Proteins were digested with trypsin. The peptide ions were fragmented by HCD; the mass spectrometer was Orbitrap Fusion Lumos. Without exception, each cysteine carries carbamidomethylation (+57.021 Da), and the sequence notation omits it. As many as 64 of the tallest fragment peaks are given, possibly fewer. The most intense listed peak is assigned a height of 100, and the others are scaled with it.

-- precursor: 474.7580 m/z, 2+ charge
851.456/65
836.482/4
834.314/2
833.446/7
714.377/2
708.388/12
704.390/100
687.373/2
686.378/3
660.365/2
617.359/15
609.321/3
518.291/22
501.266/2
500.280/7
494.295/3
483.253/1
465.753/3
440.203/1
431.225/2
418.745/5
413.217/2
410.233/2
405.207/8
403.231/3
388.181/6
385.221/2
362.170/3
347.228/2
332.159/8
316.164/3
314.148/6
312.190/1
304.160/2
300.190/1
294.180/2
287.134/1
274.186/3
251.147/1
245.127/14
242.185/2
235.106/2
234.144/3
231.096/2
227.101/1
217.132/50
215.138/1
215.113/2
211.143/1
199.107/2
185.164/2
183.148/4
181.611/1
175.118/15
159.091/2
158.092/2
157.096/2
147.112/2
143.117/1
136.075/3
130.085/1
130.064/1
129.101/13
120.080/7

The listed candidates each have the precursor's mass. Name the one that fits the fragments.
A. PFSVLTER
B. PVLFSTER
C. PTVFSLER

The answer is A. Matches among the b and y ions: 10 for A, 4 for B and 4 for C.

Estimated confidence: near certain, 99%
Ion assignments: 175.118: y1, 304.160: y2, 405.207: y3, 518.291: y4, 617.359: y5, 704.390: y6, 851.456: y7, 245.127: b2, 332.159: b3, 431.225: b4, 158.092: y1-NH3, 287.134: y2-NH3, 388.181: y3-NH3, 500.280: y4-H2O, 501.266: y4-NH3, 686.378: y6-H2O, 833.446: y7-H2O, 314.148: b3-H2O, 413.217: b4-H2O, 217.132: a2, 403.231: a4, 465.753: p-H2O(2+), 215.138: internal LT, 231.096: internal TE, 235.106: internal FS, 300.190: internal SVL, 120.080: immonium F